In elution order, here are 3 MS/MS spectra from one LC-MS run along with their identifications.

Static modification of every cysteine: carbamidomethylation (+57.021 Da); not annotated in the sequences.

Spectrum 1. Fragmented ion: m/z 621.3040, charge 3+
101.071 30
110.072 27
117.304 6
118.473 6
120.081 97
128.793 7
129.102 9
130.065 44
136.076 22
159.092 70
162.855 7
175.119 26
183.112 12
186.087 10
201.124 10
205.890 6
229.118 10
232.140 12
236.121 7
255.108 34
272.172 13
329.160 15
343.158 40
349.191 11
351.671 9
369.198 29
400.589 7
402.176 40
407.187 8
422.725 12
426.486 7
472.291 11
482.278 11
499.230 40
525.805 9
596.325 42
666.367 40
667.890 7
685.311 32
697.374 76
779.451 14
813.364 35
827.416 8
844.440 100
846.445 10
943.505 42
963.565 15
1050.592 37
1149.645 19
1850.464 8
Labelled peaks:
844.440: y7
120.081: imm F
697.374: y6
159.092: imm W
596.325: y5
943.505: y8
101.071: imm Q
369.198: y3
110.072: imm H
175.119: y1
232.140: y2
422.725: y7 2+
482.278: y4
349.191: y6 2+
827.416: y7-NH3
Suggested sequence: [+42.0106]-M[+15.9949]GNFPWQVFTNIHGR
Confidence: high, 90%

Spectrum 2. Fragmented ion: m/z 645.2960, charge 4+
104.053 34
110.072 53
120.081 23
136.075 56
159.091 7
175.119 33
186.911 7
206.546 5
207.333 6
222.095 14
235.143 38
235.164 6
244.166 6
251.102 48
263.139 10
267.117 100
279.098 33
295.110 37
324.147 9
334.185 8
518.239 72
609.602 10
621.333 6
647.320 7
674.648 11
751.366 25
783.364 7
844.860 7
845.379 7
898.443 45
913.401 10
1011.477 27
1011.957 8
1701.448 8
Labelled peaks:
267.117: a2
518.239: y4
136.075: imm Y
110.072: imm H
235.143: int(YV-CO)
295.110: b2
104.053: imm M
175.119: y1
1011.477: y8
120.081: imm F
674.648: y16 3+
263.139: int(YV)
913.401: y14 2+
324.147: int(HW)
334.185: int(PVH)
159.091: imm W
783.364: y6
Suggested sequence: MYVYPVHWQFSELDQHPMDR
Confidence: high, 90%

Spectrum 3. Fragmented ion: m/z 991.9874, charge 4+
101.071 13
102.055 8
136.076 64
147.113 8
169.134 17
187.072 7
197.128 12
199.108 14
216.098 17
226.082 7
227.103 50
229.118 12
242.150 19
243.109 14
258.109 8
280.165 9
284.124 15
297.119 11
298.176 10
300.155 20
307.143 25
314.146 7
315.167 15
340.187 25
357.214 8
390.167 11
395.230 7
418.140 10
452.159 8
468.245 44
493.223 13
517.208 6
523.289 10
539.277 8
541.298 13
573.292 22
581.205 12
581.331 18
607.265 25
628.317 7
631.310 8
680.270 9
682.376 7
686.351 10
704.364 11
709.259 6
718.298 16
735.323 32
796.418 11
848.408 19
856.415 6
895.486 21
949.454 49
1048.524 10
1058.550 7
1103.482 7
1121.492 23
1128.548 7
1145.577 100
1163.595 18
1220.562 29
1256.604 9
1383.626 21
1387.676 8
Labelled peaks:
1145.577: y9
136.076: imm Y
227.103: int(PE)
949.454: y7
468.245: int(PELQ)
735.323: y5
1220.562: b10
340.187: int(PEL)
607.265: y4
307.143: y2
1121.492: b9
573.292: y9 2+
1383.626: b11
300.155: b3
848.408: y6
242.150: int(LQ)
581.331: int(PELQI)
169.134: int(PV-CO)
216.098: int(TN)
718.298: y5-NH3
315.167: int(TNV)
243.109: int(NQ)
199.108: int(PE-CO)
101.071: imm Q
541.298: b5
493.223: y3
229.118: int(EV)
197.128: int(PV)
581.205: int(YCQE)
704.364: b6
390.167: int(YPE)
1048.524: y8
298.176: int(PVT)
523.289: b5-H2O
686.351: b6-H2O
418.140: int(CQE)
280.165: int(PVT-H2O)
1256.604: y10-NH3
147.113: y1
1387.676: y11
258.109: int(QE)
102.055: a1
452.159: int(QYC)
1128.548: y9-NH3
395.230: b4-H2O
628.317: y10-H2O 2+
1103.482: b9-H2O
682.376: int(PELQIT)
314.146: int(ANQ)
187.072: b2
517.208: int(CQEV)
Suggested sequence: EGILQYCQEVYPELQITNVVEANQPVTIQNWCK isolated at M+1
Confidence: high, 90%

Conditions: Derived from Homo sapiens. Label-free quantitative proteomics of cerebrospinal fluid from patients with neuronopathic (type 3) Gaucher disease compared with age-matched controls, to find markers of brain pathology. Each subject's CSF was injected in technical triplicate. CSF proteins reduced (DTT), alkylated (iodoacetamide), trypsin digested; nanoUPLC C18 HSS T3 column, 120 min gradient; Q Exactive DDA Top12; Progenesis label-free quantification, Mascot search. Recorded for this sample: material: cerebrospinal fluid; method: label-free nanoLC-MS/MS, Q Exactive DDA Top12. Peptide fragmentation: HCD.